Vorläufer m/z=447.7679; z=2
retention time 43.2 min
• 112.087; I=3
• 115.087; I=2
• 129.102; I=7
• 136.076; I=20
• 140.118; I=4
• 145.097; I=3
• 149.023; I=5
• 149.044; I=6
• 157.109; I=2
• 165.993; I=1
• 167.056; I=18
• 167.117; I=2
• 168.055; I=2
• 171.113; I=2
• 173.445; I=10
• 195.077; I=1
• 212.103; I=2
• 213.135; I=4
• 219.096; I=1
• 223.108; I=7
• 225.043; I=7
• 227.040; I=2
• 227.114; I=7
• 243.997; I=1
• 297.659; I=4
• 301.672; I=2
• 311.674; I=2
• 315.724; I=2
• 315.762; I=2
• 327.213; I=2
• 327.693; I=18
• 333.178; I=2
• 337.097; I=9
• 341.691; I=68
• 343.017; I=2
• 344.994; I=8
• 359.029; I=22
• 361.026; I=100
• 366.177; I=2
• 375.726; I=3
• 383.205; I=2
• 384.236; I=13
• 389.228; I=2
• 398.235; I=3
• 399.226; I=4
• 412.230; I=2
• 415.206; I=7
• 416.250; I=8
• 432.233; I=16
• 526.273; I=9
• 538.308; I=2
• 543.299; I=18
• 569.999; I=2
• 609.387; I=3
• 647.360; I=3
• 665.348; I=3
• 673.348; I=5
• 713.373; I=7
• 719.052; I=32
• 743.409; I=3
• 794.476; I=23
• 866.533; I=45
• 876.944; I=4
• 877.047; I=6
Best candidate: GIRGKVGHA (prob. 90%)
PTMs: none
Formula: C38H67N15O10
Calculated mass: 893.5195 Da
Mass error: +1.9 ppm
Explained intensity: 5%
Bonds covered: 5 of 8
Protein's organism: Homo sapiens
Observed mass: 893.521 Da
Residues the ladder does not order: G1-I2, V6-G7, H8-A9
Fragment ions: 112.087: imm. R-NH3; 171.113: b2; 227.114: y2; 327.213: b3; 383.205: y4; 384.236: b4

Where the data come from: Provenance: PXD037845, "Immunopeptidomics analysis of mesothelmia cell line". Sample origin: Homo sapiens. Enzyme field: none; sample not digested. The peptides were measured on Orbitrap Fusion.